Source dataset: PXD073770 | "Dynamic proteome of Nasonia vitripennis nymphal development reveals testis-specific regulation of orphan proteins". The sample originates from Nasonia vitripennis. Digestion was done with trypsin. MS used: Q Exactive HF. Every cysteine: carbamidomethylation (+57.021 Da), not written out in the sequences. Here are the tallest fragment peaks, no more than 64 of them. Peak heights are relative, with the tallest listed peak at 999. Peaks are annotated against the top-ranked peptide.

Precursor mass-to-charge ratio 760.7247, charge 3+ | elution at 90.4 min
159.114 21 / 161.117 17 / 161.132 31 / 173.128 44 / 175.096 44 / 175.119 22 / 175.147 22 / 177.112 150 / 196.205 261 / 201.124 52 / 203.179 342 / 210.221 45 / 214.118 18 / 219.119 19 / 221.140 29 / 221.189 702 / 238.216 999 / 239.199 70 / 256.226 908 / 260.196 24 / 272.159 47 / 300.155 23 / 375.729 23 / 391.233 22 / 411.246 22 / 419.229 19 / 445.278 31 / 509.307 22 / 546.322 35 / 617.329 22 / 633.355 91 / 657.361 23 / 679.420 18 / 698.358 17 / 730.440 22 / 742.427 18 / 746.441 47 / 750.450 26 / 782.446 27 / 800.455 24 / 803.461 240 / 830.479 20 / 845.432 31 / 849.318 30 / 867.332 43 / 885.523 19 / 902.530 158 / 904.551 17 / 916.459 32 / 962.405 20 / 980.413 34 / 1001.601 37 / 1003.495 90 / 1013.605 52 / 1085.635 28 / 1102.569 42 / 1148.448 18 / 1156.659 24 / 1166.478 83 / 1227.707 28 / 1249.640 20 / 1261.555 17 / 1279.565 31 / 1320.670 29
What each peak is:
- 260.196: y2+
- 445.278: y4+
- 546.322: y5+
- 633.355: y6+
- 746.441: y7+
- 803.461: y8+
- 902.530: y9+
- 1001.601: y10+
- 867.332: b8+
- 980.413: b9+
- 1166.478: b11+
- 1279.565: b12+
- 849.318: b8-H2O+
- 962.405: b9-H2O+
- 1261.555: b12-H2O+
Rank 1: SGETEDTFIADLVVGLSTGQIK (near certain, 99%)
Mods: none | Molecular formula: C99H162N24O37 | Theoretical neutral mass: 2279.1533 Da | Error: -0.4 ppm | Order not fixed by the main ion series: S1-F8, A10-D11, G19-Q20, I21-K22
Likely co-fragmented peptide: TVAFVSAFAAFFSR/2 at m/z 760.90, with y1+ 175.119, b2+ 201.124, b3+ 272.159, b4+ 419.229, y6+ 698.358, y7+ 845.432, y8+ 916.459, y9+ 1003.495, y10+ 1102.569, y11+ 1249.640, y12+ 1320.670